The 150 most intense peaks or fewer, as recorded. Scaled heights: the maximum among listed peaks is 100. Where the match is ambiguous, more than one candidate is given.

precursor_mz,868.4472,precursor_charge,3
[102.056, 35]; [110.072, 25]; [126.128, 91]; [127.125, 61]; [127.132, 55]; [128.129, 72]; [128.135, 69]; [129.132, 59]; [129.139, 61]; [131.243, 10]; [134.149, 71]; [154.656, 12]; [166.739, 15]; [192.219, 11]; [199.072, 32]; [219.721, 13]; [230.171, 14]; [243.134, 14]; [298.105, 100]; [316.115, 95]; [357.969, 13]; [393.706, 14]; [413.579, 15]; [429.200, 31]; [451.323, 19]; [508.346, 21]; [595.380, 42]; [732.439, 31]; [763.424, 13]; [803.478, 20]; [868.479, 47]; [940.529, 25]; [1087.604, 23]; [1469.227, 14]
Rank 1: (ac)-GSELESAMETLINVFHAHSGK(tmtpro)
Est. probability: 0.90
Mods: acetylation on the N-terminus and a TMTpro tag on K21
Chemical formula: C107[13C]7H180N28[15N]2O37S
Backbone bonds with an ion: 9 of 20
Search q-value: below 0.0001
Protein match: Protein S100 (S100a1, Q91V77)
Residues the ladder does not order: G1-E3, E5-V14
Assignments:
102.06 imm. E
110.07 imm. H
126.13 reporter ion
127.13 reporter ion
127.13 reporter ion
128.13 reporter ion
128.14 reporter ion
129.13 reporter ion
129.14 reporter ion
134.15 reporter ion
243.13 int. EL
298.11 b3-18
316.12 b3
429.20 b4
451.32 y1
508.35 y2
595.38 y3
732.44 y4
803.48 y5
940.53 y6
1087.60 y7

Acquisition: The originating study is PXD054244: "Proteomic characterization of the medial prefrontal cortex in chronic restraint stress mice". This sample is of Mus musculus origin. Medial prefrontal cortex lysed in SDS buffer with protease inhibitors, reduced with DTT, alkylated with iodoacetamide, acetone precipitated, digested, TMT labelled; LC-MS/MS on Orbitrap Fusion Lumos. The sample: material: medial prefrontal cortex. The protease here was trypsin. Acquired on Orbitrap Fusion Lumos.